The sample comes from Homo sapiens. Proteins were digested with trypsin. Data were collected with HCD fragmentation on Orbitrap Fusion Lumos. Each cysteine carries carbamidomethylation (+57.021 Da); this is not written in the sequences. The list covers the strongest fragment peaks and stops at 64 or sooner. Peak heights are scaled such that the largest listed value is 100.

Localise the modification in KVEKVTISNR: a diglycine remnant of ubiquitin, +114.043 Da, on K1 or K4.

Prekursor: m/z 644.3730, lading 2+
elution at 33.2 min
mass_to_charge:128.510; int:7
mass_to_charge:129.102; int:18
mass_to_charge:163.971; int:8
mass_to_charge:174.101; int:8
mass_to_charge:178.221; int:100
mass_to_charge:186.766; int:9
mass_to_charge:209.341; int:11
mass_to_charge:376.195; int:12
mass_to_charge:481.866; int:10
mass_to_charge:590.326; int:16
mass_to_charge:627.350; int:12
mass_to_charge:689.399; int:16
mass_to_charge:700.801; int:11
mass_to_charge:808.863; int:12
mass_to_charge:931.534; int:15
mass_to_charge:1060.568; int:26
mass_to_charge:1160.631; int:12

Assigned site K4: KVEK(+114.04)VTISNR. The evidence from y7 at 931.534 and y8 at 1060.568 fits K4 and not K1.

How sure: 99%
Interpreted peaks: y3 = 376.195 | y5 = 590.326 | y6 = 689.399 | y7 = 931.534 | y8 = 1060.568